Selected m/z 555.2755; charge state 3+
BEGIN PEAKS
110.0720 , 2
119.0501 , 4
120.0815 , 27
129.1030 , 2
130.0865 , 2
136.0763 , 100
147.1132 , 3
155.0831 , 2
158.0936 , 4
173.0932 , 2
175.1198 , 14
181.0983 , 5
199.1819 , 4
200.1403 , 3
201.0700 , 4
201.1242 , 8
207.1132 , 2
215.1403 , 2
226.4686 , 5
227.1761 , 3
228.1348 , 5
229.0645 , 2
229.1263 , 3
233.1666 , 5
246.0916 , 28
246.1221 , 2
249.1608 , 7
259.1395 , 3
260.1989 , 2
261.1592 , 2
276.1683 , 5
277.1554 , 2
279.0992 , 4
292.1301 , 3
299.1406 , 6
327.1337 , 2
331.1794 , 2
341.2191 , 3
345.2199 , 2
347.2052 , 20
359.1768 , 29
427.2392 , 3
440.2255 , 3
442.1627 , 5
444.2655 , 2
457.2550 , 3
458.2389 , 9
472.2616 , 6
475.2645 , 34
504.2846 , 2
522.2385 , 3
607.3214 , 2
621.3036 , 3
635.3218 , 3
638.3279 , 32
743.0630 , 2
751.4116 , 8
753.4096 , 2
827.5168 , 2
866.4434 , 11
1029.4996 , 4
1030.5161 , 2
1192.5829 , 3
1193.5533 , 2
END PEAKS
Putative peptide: MNLIYYDLYQATR
ID confidence: 99%
Mods: none
Formula: C76H114N18O22S
Precursor error: -1.7 ppm
Share of listed intensity explained: 78%
Bonds covered: 11 of 12
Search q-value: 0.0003
Neutral mass: 1662.805 Da
Residues the ladder does not order: M1-N2
Matched peaks: 175.1198 y1 +R, 276.1683 y2 +T, 347.2052 y3 +A, 475.2645 y4 +Q, 638.3279 y5 +Y, 751.4116 y6 +L, 866.4434 y7 +D, 1029.4996 y8 +Y, 246.0916 b2 +MN, 359.1768 b3 +L, 472.2616 b4 +I, 635.3218 b5 +Y, 158.0936 y1-NH3, 259.1395 y2-NH3, 457.2550 y4-H2O, 458.2389 y4-NH3, 621.3036 y5-NH3, 229.0645 b2-NH3, 331.1794 a3, 444.2655 a4, 155.0831 int(AT-H2O), 173.0932 int(AT), 199.1819 int(LI-CO), 200.1403 int(NL-CO), 227.1761 int(LI), 228.1348 int(NL), 249.1608 int(IY-CO), 277.1554 int(IY), 279.0992 int(YD), 292.1301 int(YQ), 299.1406 int(YY-CO), 327.1337 int(YY), 341.2191 int(NLI), 442.1627 int(YYD), 504.2846 int(NLIY), 136.0763 imm(Y)

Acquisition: enzyme=trypsin. Which fragmentation method? HCD.